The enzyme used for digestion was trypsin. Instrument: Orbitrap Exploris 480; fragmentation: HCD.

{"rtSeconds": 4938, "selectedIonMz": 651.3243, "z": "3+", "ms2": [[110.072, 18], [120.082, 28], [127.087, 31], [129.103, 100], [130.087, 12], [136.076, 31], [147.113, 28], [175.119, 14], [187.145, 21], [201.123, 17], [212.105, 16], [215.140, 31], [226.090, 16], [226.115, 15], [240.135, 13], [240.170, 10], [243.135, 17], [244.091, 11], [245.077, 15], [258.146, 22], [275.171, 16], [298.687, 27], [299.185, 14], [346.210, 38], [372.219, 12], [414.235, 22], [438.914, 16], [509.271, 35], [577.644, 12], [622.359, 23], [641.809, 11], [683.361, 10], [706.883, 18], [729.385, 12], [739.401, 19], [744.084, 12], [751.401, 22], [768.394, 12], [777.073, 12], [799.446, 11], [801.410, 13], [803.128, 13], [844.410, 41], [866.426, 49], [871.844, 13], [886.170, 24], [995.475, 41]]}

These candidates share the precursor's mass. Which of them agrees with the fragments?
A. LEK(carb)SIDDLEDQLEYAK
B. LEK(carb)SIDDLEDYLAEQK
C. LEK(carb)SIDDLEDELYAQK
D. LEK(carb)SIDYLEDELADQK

Choice C (LEK(carb)SIDDLEDELYAQK). Matched fragment ions of the b and y series: 8 for A, 9 for B, 12 for C and 5 for D.

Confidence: good, 85%
Fragment ions:
- 129.103: y1-H2O
- 866.426: y7
- 995.475: y8
- 844.410: b7
- 346.210: y3
- 509.271: y4
- 215.140: a2
- 136.076: immonium Y
- 147.113: y1
- 622.359: y5
- 258.146: y2-NH3
- 751.401: y6
- 414.235: b3
- 201.123: internal SI
- 243.135: b2
- 275.171: y2
- 245.077: internal ED
- 130.087: y1-NH3
- 729.385: b6